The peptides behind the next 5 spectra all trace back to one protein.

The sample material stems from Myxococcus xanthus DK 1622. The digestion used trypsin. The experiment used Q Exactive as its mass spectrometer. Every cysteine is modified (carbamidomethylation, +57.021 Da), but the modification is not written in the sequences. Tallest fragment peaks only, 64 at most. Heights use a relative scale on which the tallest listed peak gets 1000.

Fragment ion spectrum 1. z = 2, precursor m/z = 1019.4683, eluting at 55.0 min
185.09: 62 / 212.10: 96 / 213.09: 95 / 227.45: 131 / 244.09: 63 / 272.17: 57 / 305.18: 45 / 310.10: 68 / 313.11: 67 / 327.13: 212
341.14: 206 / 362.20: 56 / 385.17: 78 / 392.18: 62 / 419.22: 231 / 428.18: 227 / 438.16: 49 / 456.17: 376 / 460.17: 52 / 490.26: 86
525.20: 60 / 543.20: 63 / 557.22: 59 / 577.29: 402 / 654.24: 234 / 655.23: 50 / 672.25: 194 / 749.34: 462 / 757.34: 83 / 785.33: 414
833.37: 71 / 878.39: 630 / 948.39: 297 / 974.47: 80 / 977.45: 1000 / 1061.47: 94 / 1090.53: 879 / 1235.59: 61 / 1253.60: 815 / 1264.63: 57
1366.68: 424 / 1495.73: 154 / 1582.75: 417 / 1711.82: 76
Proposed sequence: DPNESELYIVEGDSAGGSAK
Estimated confidence: 0.99
Next best: none
Annotation:
* 185.09 = a2
* 212.10 = int. PN
* 213.09 = b2
* 244.09 = int. NE
* 305.18 = y3
* 310.10 = b3-NH3
* 327.13 = b3
* 341.14 = int. PNE
* 362.20 = y4
* 419.22 = y5
* 428.18 = a4
* 438.16 = b4-H2O
* 456.17 = b4
* 460.17 = int. NESE
* 490.26 = y6
* 525.20 = b5-H2O
* 543.20 = b5
* 557.22 = int. PNESE
* 577.29 = y7
* 654.24 = b6-H2O
* 672.25 = b6
* 749.34 = y9
* 757.34 = a7
* 785.33 = b7
* 878.39 = y10
* 948.39 = b8
* 977.45 = y11
* 1061.47 = b9
* 1090.53 = y12
* 1235.59 = y13-H2O
* 1253.60 = y13
* 1366.68 = y14
* 1495.73 = y15
* 1582.75 = y16
* 1711.82 = y17

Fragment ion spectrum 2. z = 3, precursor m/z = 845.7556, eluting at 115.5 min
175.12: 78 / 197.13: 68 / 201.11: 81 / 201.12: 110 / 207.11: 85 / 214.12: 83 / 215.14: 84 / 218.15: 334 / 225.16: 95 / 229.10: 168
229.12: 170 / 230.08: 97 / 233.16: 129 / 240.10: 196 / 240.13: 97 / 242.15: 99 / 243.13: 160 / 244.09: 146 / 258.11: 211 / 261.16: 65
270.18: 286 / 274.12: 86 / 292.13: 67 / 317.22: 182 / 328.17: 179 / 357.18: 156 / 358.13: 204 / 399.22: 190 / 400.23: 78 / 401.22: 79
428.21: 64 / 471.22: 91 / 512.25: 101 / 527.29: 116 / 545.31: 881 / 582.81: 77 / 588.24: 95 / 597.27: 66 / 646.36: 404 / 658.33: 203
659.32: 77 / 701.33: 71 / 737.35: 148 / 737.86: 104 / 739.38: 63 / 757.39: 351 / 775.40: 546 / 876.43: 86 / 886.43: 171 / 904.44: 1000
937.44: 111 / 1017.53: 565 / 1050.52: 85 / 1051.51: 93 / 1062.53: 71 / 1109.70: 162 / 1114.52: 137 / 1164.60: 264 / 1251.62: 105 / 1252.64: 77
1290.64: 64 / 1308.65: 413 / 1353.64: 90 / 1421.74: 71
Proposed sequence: GLVEQMVNDQLGSFLEETPMVAK
Estimated confidence: 0.99
Next best: none
Annotation:
* 201.11 = int. PM-CO
* 201.12 = y2-NH3
* 214.12 = int. VN
* 215.14 = int. LE-CO
* 218.15 = y2
* 229.10 = int. PM
* 229.12 = int. VE
* 230.08 = int. ND
* 233.16 = int. FL-CO
* 240.10 = int. EQ-H2O
* 242.15 = int. QL
* 243.13 = int. LE
* 244.09 = int. DQ
* 258.11 = int. EQ
* 261.16 = int. FL
* 270.18 = b3
* 274.12 = int. GSF-H2O
* 292.13 = int. GSF
* 317.22 = y3
* 328.17 = int. PMV
* 357.18 = int. VEQ
* 358.13 = int. NDQ
* 471.22 = int. NDQL
* 527.29 = b5
* 545.31 = y5
* 646.36 = y6
* 658.33 = b6
* 739.38 = b7-H2O
* 757.39 = b7
* 775.40 = y7
* 886.43 = y8-H2O
* 904.44 = y8
* 1017.53 = y9
* 1114.52 = b10
* 1164.60 = y10
* 1290.64 = y12-H2O
* 1308.65 = y12
* 1353.64 = b13-H2O
* 1421.74 = y13

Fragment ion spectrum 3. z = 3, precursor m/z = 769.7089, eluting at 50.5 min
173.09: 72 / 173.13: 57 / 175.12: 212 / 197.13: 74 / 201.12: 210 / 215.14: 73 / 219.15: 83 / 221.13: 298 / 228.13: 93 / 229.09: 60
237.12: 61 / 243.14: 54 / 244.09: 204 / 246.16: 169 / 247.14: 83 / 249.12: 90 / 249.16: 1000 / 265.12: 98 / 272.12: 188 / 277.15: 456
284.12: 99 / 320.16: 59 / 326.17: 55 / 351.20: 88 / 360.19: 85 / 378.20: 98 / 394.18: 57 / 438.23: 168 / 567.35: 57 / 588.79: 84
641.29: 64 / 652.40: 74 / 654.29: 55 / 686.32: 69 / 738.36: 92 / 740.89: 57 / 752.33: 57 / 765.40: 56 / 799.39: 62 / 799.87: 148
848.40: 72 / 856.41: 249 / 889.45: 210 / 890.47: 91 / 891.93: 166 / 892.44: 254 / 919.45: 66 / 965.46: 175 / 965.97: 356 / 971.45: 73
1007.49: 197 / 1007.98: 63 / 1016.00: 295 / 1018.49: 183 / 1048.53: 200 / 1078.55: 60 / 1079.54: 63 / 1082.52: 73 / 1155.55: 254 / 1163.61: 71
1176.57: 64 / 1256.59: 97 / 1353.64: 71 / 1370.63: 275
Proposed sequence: IYTFANNINTHEGGSHLSGFK
Estimated confidence: 0.99
Next best: none
Annotation:
* 173.13 = int. LS-CO
* 201.12 = int. LS
* 221.13 = int. TF-CO
* 228.13 = int. NI
* 229.09 = int. NN
* 237.12 = int. YT-CO
* 244.09 = int. EGG
* 249.12 = int. TF
* 249.16 = a2
* 265.12 = int. YT
* 277.15 = b2
* 320.16 = int. TFA
* 351.20 = y3
* 360.19 = b3-H2O
* 378.20 = b3
* 438.23 = y4
* 799.39 = y15 2+
* 856.41 = y16 2+
* 889.45 = y9
* 891.93 = y17 2+
* 892.44 = y17 2+ M+1
* 919.45 = b8-H2O
* 965.46 = y18 2+
* 965.97 = y18 2+ M+1
* 1016.00 = y19 2+
* 1018.49 = y10
* 1155.55 = y11
* 1256.59 = y12
* 1370.63 = y13

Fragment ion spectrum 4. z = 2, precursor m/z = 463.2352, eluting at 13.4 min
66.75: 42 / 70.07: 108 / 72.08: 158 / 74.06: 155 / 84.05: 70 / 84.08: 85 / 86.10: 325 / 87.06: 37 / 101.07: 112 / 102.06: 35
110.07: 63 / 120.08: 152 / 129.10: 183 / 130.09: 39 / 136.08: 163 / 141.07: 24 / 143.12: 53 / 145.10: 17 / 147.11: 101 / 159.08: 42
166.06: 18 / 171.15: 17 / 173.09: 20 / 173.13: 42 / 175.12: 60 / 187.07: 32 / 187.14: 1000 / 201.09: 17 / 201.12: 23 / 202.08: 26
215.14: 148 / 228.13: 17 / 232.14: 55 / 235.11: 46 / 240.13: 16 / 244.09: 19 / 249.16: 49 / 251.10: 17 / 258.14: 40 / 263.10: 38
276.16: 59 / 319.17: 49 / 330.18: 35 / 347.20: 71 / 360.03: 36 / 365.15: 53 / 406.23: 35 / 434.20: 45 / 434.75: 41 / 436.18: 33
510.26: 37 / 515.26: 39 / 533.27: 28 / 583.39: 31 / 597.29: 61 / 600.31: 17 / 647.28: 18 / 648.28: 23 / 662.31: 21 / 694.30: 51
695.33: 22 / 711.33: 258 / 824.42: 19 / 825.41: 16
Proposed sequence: TLNSYAEK
Estimated confidence: 0.99
Next best: none
Annotation:
* 74.06 = a1
* 84.05 = immonium E-H2O
* 84.08 = immonium K-NH3
* 86.10 = immonium L/I
* 87.06 = immonium N
* 102.06 = immonium E
* 129.10 = y1-H2O
* 130.09 = y1-NH3
* 136.08 = immonium Y
* 147.11 = y1
* 173.09 = int. AE-CO
* 187.14 = a2
* 201.09 = int. AE
* 202.08 = int. NS
* 215.14 = b2
* 228.13 = int. LN
* 235.11 = int. YA
* 251.10 = int. SY
* 258.14 = y2-H2O
* 276.16 = y2
* 347.20 = y3
* 365.15 = int. NSY
* 510.26 = y4
* 597.29 = y5
* 694.30 = y6-NH3
* 711.33 = y6
* 824.42 = y7
Likely interfering peptide: FDEVDSGR [z=2] - y1 175.12, y2 232.14, b2 263.10, y3 319.17, y4 434.20, y5 533.27, y6 662.31

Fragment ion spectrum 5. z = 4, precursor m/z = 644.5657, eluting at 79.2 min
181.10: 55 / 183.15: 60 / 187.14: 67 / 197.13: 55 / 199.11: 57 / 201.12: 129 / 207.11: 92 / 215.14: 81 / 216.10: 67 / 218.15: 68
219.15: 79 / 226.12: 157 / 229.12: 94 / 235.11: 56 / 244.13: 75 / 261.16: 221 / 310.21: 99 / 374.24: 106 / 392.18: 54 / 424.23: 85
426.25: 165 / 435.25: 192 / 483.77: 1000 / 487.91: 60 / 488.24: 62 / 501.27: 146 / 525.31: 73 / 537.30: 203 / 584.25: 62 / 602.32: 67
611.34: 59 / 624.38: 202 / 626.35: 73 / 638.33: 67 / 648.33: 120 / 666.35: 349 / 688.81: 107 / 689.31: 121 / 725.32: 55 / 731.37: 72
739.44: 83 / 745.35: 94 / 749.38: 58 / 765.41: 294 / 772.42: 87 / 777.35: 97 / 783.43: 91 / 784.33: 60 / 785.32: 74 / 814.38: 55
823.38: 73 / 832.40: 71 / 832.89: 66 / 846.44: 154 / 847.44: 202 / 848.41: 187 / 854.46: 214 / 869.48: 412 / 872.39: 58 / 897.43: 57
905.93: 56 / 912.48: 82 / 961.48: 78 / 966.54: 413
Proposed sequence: TNKEHDFKFDGGISSFVEYLNK
Estimated confidence: 0.99
Next best: none
Annotation:
* 216.10 = b2
* 244.13 = y2-NH3
* 261.16 = y2
* 374.24 = y3
* 392.18 = int. VEY
* 537.30 = y4
* 648.33 = y5-H2O
* 666.35 = y5
* 688.81 = b12 2+
* 689.31 = b12 2+ M+1
* 725.32 = b6
* 745.35 = b13 2+
* 765.41 = y6
* 823.38 = b15-H2O 2+
* 872.39 = b7
* 905.93 = b16 2+
* 912.48 = y7
Likely interfering peptide: DLKPTLDALPPAVQEAVR [z=3] - b2 229.12, y5 602.32, b8 854.46, y8 869.48, y9 966.54

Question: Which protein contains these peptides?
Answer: DNA gyrase subunit B (gyrB, O33367).

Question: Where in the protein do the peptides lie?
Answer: TNKEHDFKFDGGISSFVEYLNK (222-243), IYTFANNINTHEGGSHLSGFK (278-298), TLNSYAEK (304-311), GLVEQMVNDQLGSFLEETPMVAK (359-381), DPNESELYIVEGDSAGGSAK (426-445).

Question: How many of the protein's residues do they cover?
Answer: Coverage 12% (94/815 residues).